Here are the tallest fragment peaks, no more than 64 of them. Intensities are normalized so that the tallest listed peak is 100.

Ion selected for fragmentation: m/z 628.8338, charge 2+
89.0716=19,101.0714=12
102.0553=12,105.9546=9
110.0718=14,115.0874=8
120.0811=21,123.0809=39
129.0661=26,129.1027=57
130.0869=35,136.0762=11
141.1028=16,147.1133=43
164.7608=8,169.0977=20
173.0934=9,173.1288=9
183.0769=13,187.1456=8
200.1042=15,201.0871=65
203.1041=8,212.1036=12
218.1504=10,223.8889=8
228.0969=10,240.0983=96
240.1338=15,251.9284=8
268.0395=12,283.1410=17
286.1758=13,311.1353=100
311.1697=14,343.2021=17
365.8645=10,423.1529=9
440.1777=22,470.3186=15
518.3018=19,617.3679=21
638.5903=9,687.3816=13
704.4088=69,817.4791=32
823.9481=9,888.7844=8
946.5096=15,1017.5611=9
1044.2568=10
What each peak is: y(1) 147.1133, y(4) 518.3018, y(5) 617.3679, y(6) 704.4088, y(7) 817.4791, y(9) 1017.5611, b(2) 240.0983, b(3) 311.1353, b(4) 440.1777, y(1)-18 129.1027, y(1)-17 130.0869, y(6)-17 687.3816, b(4)-17 423.1529, a(2) 212.1036, a(3) 283.1410, internal AE-28 173.0934, internal AE-18 183.0769, internal QA 200.1042, internal AE 201.0871, Imm-Q 101.0714, Imm-E 102.0553
Putative peptide: [Gln->pyro-Glu]-QQAELSVRNTK
P(correct): 99%
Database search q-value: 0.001
Protein: Putative Cytochrome c biogenesis protein, ResB-like (NITMOv2_0705, A0A0K2G842)
Location: 135-145
Neutral mass: 1255.653 Da

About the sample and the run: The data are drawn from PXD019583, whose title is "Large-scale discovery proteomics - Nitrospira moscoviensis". Sampled organism(s): Nitrospira moscoviensis. Digestion was done with trypsin. MS instrument: Q Exactive.